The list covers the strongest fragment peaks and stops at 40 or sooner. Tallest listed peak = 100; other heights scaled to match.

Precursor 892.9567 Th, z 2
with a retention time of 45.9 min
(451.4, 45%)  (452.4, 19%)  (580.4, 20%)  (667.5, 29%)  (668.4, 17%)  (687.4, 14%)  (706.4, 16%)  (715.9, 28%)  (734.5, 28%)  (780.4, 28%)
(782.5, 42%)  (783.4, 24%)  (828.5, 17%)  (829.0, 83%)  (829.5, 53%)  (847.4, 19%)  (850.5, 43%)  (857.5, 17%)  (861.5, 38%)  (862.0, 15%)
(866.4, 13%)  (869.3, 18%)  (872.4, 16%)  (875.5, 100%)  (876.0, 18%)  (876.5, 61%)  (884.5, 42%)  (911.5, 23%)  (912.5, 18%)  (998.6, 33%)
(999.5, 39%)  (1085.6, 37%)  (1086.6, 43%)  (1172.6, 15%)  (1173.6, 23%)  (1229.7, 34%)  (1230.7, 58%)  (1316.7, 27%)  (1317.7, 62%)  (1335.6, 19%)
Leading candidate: ILELSGSSSEDSEK(tmtpro)
Probability correct: 0.99
Mods: a TMTpro tag on K14
Molecular formula: C68[13C]7H126N16[15N]2O31
Mass error: -1.3 ppm
Intensity explained: 28%
Protein match: DNA-dependent protein kinase catalytic subunit (PRKDC, P78527)
Position in protein: 3359-3372
Organism: Homo sapiens
Measured neutral mass: 1783.899 Da
Peak labels:
451.4,y1
580.4,y2
667.5,y3
668.4,y3 13C
706.4,y11-18^2
782.5,y4
783.4,y4 13C
911.5,y5
998.6,y6
1085.6,y7
1172.6,y8
1229.7,y9
1316.7,y10

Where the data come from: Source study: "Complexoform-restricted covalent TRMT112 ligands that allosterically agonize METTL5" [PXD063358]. Sample from Homo sapiens. Proteins were subjected to digestion with trypsin. How were the ions fragmented? By CID. Low-resolution MS/MS; allow 0.5 m/z on fragment masses.